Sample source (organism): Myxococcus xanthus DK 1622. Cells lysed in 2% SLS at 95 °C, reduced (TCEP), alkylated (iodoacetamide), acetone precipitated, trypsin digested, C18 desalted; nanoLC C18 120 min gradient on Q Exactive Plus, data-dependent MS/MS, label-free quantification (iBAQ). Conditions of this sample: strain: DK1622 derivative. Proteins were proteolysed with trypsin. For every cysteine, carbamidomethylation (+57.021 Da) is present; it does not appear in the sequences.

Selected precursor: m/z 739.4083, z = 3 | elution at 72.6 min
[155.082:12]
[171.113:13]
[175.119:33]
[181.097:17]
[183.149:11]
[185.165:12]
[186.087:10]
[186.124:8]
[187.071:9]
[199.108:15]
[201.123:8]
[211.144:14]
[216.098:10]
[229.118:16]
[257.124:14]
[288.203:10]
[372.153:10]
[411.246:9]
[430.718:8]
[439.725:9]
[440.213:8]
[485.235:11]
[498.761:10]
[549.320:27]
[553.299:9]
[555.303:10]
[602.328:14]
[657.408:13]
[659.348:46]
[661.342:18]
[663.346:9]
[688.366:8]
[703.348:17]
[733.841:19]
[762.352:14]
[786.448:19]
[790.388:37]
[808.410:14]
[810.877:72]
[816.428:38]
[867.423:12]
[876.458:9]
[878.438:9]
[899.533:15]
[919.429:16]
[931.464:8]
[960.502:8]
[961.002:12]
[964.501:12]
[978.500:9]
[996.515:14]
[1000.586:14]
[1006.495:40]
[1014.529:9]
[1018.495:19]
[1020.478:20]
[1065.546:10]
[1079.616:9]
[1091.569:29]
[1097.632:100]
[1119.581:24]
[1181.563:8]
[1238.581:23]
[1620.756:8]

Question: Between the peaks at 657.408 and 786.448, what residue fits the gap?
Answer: The gap is 129.040, which matches glutamate (E), residue mass 129.043.

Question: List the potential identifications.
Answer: LREYTQSQLPTLEQQLLR (0.99)

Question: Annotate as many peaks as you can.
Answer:
175.119 → y1
288.203 → y2
657.408 → y5
786.448 → y6
899.533 → y7
1000.586 → y8
1097.632 → y9
549.320 → y9++
663.346 → b5
878.438 → b7
439.725 → b7++
1006.495 → b8
1119.581 → b9
659.348 → b11++
1079.616 → y9-H2O
430.718 → b7-H2O++
978.500 → a8

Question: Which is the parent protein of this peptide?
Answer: Dipeptidyl-peptidase (MXAN_0870, Q1DDZ2), residues 404 to 421.